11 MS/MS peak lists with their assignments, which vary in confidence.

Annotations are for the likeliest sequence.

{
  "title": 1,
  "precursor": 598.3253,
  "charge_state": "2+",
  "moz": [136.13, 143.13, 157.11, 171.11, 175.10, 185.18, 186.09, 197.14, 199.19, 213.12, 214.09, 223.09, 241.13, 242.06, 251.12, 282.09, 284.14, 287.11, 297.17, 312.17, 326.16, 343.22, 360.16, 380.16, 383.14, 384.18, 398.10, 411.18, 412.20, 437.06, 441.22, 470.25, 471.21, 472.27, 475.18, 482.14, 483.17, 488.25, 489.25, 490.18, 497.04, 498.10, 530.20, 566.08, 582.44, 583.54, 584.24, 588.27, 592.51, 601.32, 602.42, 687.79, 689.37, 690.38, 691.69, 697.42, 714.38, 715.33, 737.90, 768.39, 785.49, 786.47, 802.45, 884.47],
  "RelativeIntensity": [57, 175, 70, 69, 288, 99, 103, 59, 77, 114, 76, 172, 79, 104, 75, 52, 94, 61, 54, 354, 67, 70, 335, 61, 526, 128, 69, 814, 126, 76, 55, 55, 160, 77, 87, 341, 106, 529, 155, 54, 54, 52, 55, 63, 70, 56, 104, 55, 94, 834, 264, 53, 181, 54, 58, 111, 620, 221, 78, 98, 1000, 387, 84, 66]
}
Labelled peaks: 175.10 y1, 360.16 y3, 488.25 y4, 601.32 y5, 714.38 y6, 785.49 y7, 884.47 y8, 241.13 b2, 312.17 b3, 411.18 b4, 482.14 b5, 157.11 y1-H2O, 343.22 y3-NH3, 470.25 y4-H2O, 471.21 y4-NH3, 584.24 y5-NH3, 697.42 y6-NH3, 768.39 y7-NH3, 223.09 b2-H2O, 213.12 a2, 284.14 a3, 383.14 a4, 412.20 b4 13C, 483.17 b5 13C, 489.25 y4 13C, 602.42 y5 13C, 715.33 y6 13C, 786.47 y7 13C
Assignment: (-17.03)-QEAVALLQGQR (0.99)

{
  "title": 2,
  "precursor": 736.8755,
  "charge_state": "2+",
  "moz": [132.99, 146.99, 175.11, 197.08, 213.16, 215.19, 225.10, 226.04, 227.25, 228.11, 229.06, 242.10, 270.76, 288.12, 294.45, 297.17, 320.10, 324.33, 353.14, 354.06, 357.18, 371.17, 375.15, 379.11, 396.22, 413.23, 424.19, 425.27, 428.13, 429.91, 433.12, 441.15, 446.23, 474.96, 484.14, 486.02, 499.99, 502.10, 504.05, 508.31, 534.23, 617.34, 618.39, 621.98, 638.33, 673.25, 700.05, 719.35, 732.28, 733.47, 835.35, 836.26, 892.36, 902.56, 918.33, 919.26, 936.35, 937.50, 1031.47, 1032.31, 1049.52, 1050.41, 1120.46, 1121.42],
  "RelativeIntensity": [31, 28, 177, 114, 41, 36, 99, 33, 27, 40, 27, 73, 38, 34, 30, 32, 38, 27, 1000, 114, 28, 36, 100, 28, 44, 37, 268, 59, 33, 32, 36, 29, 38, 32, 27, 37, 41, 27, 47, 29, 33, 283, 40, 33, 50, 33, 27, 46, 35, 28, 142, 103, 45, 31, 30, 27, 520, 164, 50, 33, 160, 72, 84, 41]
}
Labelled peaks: 175.11 y1, 288.12 y2, 375.15 y3, 617.34 y5, 732.28 y6, 835.35 y7, 936.35 y8, 1049.52 y9, 1120.46 y10, 225.10 b2, 353.14 b3, 424.19 b4, 638.33 b6, 357.18 y3-H2O, 918.33 y8-H2O, 1031.47 y9-H2O, 197.08 a2, 396.22 a4, 354.06 b3 13C, 425.27 b4 13C, 618.39 y5 13C, 937.50 y8 13C, 1032.31 y9-H2O 13C, 1050.41 y9 13C, 1121.42 y10 13C
Assignment: (-17.03)-QLQALTCDLESLR (0.99)

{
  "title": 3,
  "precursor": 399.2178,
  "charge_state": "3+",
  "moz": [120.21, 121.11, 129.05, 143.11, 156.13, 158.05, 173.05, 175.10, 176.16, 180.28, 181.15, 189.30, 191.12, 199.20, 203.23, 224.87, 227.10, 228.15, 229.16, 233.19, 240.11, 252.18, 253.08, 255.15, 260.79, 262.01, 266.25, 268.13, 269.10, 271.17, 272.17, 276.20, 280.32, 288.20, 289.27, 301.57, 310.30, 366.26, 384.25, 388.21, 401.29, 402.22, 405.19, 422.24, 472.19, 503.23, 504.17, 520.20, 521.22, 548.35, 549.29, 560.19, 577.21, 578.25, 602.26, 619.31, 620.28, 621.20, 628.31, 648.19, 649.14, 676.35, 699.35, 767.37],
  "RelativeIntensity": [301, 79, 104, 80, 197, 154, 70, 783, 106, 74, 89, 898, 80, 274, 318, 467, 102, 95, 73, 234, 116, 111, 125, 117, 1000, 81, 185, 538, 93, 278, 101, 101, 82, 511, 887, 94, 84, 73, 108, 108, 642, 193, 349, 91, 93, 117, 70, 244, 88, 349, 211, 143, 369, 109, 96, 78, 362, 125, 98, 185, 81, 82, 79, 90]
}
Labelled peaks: 175.10 y1, 288.20 y2, 401.29 y3, 548.35 y4, 619.31 y5, 676.35 y6, 268.13 b2, 405.19 b3, 203.23 b3++, 520.20 b4, 260.79 b4++, 577.21 b5, 289.27 b5++, 648.19 b6, 158.05 y1-NH3, 271.17 y2-NH3, 384.25 y3-NH3, 388.21 b3-NH3, 503.23 b4-NH3, 240.11 a2, 310.30 y5++ or y8+++, 120.21 imm. F, 402.22 y3 13C, 521.22 b4 13C, 578.25 b5 13C, 649.14 b6 13C
Assignment: (-17.03)-QRHDGAFLIR (0.99)

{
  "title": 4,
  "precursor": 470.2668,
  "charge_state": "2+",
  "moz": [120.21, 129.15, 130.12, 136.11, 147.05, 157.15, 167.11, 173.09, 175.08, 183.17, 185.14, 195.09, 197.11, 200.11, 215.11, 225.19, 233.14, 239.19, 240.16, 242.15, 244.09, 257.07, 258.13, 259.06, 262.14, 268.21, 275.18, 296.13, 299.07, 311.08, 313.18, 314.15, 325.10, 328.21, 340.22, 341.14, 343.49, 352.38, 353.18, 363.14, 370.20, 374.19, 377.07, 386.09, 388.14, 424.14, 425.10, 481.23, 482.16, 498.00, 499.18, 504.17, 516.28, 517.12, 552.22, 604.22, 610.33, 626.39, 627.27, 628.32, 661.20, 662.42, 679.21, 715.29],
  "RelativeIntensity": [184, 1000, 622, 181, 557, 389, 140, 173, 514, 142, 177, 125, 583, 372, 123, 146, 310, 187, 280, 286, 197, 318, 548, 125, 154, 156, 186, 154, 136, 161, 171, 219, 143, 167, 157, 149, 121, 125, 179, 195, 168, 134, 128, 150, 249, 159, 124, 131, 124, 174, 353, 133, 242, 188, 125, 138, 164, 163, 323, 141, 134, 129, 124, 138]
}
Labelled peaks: 147.05 y1, 275.18 y2, 388.14 y3, 516.28 y4, 715.29 y6, 225.19 b2, 296.13 b3, 424.14 b4, 552.22 b5, 129.15 y1-H2O, 257.07 y2-H2O, 370.20 y3-H2O, 197.11 a2, 268.21 a3
Assignment: (-18.01)-ELAQQIQK (0.99)

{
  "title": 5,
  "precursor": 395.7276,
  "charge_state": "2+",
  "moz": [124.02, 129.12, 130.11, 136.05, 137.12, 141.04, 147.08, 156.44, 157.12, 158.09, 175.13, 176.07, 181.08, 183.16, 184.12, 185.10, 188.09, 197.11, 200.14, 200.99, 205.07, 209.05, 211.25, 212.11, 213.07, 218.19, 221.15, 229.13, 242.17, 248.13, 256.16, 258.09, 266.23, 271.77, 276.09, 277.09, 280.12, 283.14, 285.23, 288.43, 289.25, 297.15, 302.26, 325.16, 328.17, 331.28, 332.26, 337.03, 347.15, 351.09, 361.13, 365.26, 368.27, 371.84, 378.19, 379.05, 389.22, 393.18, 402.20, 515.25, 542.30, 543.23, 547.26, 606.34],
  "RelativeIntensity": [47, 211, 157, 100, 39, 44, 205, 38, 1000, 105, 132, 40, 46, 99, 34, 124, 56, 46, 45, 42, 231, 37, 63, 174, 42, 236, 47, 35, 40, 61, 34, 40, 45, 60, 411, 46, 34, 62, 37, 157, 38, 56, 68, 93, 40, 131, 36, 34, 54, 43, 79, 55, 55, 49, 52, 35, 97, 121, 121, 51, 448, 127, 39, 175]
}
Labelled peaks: 147.08 y1, 218.19 y2, 331.28 y3, 402.20 y4, 606.34 y6, 185.10 b2, 242.17 b3, 389.22 b4, 129.12 y1-H2O, 200.14 y2-H2O, 157.12 a2
Assignment: AIGM(+15.99)ALAK (0.99)

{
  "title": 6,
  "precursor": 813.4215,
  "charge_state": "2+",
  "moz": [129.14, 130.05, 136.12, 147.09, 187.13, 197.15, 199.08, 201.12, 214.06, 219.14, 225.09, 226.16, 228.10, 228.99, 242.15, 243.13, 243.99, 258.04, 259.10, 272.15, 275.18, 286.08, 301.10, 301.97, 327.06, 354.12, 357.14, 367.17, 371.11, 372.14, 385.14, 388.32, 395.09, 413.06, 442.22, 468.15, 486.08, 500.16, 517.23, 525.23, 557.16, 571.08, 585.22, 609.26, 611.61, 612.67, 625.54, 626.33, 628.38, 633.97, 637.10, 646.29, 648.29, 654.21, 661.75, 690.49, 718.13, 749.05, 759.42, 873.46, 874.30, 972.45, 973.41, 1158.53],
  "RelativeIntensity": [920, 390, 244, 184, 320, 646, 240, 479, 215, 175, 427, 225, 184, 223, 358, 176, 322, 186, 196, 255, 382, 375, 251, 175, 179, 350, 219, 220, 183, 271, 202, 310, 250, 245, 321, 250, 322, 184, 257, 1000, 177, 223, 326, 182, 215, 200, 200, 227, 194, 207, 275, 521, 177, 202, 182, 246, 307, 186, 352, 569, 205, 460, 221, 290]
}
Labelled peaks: 147.09 y1, 275.18 y2, 388.32 y3, 517.23 y4, 646.29 y5, 759.42 y6, 873.46 y7, 972.45 y8, 1158.53 y10, 225.09 b2, 354.12 b3, 468.15 b4, 525.23 b5, 654.21 b6, 129.14 y1-H2O, 197.15 a2, 626.33 a6, 637.10 y11++ or b6-NH3, 874.30 y7 13C, 973.41 y8 13C
Assignment: (-17.03)-QLENGEVNIEELKK (0.99)

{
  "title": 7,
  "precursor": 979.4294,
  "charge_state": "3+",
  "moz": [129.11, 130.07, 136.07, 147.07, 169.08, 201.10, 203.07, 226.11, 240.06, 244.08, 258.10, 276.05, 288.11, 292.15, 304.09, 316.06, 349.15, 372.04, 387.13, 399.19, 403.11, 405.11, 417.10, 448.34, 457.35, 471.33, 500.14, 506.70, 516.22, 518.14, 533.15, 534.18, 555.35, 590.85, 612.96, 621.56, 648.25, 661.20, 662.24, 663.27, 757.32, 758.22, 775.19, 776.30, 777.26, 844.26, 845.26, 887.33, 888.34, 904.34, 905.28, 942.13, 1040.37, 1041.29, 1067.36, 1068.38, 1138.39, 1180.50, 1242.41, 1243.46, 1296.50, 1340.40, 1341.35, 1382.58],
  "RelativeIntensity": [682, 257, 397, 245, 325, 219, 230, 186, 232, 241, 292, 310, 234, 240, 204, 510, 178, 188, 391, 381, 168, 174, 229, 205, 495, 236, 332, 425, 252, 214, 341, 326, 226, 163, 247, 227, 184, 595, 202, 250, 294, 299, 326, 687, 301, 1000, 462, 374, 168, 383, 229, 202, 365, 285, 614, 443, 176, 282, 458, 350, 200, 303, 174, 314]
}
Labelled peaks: 147.07 y1, 276.05 y2, 405.11 y3, 203.07 y3++, 533.15 y4, 661.20 y5, 776.30 y6, 904.34 y7, 1067.36 y8, 1180.50 y9, 590.85 y9++, 648.25 y10++, 1382.58 y11, 169.08 b2, 316.06 b3, 403.11 b4, 518.14 b5, 775.19 b7, 942.13 b8, 1340.40 b12, 258.10 y2-H2O, 516.22 y4-NH3, 757.32 b7-H2O, 844.26 b8-H3PO4, 471.33 b9-H3PO4++, 1040.37 b10-H3PO4, 1242.41 b12-H3PO4, 621.56 b12-H3PO4++, 288.11 a3, 758.22 b7-NH3 or y6-H2O, 1138.39 b10 or b20++, 136.07 imm. Y, 662.24 y5 13C, 777.26 y6 13C, 845.26 b8-H3PO4 13C, 905.28 y7 13C, 1041.29 b10-H3PO4 13C, 1068.38 y8 13C, 1243.46 b12-H3PO4 13C, 1341.35 b12 13C
Assignment: (-17.03)-QGFSDKES(+79.97)PVSDLTSDLYQDKQEEK (0.60); or (-17.03)-QGFSDKESPVS(+79.97)DLTSDLYQDKQEEK (0.20); or (-17.03)-QGFSDKESPVSDLT(+79.97)SDLYQDKQEEK (0.15); or (-17.03)-QGFSDKESPVSDLTS(+79.97)DLYQDKQEEK (0.05)
These differ only in where the modification sits.

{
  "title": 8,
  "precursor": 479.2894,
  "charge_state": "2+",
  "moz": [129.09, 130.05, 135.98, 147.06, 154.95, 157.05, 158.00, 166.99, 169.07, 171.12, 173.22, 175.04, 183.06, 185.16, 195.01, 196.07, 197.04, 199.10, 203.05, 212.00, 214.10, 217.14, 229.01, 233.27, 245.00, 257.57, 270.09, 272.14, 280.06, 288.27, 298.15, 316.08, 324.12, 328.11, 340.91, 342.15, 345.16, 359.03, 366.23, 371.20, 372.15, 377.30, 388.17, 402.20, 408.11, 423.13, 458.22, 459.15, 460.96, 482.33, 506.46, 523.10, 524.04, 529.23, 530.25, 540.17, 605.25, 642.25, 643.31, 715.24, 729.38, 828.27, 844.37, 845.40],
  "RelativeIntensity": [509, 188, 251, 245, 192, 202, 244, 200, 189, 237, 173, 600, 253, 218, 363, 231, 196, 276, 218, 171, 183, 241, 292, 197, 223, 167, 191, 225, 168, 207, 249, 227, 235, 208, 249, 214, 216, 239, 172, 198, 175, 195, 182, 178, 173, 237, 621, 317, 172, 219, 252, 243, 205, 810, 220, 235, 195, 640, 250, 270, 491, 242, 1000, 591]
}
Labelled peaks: 175.04 y1, 458.22 y3, 529.23 y4, 642.25 y5, 844.37 y7, 316.08 b3, 157.05 y1-H2O, 158.00 y1-NH3, 270.09 y2-H2O, 183.06 b2-H2O, 530.25 y4 13C, 643.31 y5 13C, 845.40 y7 13C
Assignment: LSDLAK(+42.01)IR (0.95)

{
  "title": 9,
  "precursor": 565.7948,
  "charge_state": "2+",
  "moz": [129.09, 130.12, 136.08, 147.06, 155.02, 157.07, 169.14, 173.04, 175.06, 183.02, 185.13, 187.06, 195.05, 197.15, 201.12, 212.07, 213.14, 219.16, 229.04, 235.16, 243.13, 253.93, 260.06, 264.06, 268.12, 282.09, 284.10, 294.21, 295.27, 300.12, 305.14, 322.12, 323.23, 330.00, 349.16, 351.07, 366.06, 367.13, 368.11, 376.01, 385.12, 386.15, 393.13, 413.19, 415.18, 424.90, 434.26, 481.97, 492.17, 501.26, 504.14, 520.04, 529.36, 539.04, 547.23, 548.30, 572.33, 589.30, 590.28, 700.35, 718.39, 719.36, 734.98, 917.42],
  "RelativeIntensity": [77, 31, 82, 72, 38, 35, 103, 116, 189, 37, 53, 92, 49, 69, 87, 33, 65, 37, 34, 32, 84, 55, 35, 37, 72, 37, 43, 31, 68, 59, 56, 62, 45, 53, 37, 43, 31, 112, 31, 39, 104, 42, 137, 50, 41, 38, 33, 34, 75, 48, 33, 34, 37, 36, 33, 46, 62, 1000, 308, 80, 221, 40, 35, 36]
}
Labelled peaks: 175.06 y1, 322.12 y2, 393.13 y3, 492.17 y4, 589.30 y5, 718.39 y6, 213.14 b2, 300.12 b3, 413.19 b4, 157.07 y1-H2O, 305.14 y2-NH3, 572.33 y5-NH3, 700.35 y6-H2O, 195.05 b2-H2O, 282.09 b3-H2O, 185.13 a2, 385.12 a4, 590.28 y5 13C, 719.36 y6 13C
Assignment: (-17.03)-QTSLEPVAFR (0.99)

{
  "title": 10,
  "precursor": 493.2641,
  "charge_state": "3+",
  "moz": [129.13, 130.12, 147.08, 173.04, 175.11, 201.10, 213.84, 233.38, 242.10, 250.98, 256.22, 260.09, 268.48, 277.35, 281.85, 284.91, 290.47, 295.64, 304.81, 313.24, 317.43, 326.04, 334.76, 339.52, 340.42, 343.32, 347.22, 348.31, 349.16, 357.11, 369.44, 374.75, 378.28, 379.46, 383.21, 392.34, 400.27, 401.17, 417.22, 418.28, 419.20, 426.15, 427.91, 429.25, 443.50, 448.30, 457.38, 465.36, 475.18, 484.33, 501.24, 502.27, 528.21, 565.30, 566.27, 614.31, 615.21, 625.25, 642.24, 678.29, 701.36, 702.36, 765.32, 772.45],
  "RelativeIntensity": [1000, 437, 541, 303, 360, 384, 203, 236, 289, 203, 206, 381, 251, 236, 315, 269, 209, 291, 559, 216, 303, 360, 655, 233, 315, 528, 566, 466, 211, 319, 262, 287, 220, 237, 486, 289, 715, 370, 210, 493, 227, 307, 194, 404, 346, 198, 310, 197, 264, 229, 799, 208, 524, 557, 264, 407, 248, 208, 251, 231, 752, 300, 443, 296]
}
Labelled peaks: 147.08 y1, 260.09 y2, 347.22 y3, 418.28 y4, 565.30 y5, 678.29 y6, 765.32 y7, 383.21 y7++, 400.27 b3, 528.21 b4, 642.24 b5, 357.11 b6++, 457.38 b8++, 625.25 b5-NH3, 448.30 b8-H2O++, 129.13 a1 or y1-H2O
Assignment: RKDQNASIM(+15.99)ASLK (0.99)

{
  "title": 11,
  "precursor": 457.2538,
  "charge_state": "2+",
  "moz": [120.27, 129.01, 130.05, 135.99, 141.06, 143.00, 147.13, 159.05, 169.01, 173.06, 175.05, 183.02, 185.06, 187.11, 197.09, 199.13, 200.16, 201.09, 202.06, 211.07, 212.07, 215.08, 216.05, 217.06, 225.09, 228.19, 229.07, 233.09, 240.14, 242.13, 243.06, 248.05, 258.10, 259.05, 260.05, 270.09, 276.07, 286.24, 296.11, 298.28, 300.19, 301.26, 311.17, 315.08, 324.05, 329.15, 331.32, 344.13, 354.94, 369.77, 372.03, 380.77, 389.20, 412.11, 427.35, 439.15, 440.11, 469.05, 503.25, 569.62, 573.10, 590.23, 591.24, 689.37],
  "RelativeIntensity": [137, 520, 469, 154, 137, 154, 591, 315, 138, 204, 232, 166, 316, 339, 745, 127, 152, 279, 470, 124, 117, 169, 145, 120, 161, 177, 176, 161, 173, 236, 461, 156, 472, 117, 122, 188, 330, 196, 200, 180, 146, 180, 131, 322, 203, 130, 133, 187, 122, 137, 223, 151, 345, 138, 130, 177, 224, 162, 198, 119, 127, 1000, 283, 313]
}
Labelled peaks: 147.13 y1, 276.07 y2, 389.20 y3, 503.25 y4, 590.23 y5, 689.37 y6, 225.09 b2, 324.05 b3, 129.01 y1-H2O, 197.09 a2, 296.11 a3, 591.24 y5 13C
Assignment: (-17.03)-QLVSNLEK (0.50); or (-17.03)-QIVSNLEK (0.50)
Leucine and isoleucine cannot be told apart here.

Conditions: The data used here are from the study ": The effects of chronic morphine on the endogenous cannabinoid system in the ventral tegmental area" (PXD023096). Species: Rattus norvegicus. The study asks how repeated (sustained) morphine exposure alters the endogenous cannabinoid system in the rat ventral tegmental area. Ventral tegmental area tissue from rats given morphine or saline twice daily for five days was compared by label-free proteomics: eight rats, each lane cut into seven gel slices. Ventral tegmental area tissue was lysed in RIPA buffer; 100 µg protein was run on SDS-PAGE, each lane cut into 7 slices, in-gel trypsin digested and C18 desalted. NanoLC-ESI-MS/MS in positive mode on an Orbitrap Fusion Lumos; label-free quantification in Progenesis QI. Instrument = Orbitrap Fusion Lumos. Fragments were measured at unit resolution, so match them within 0.5 m/z.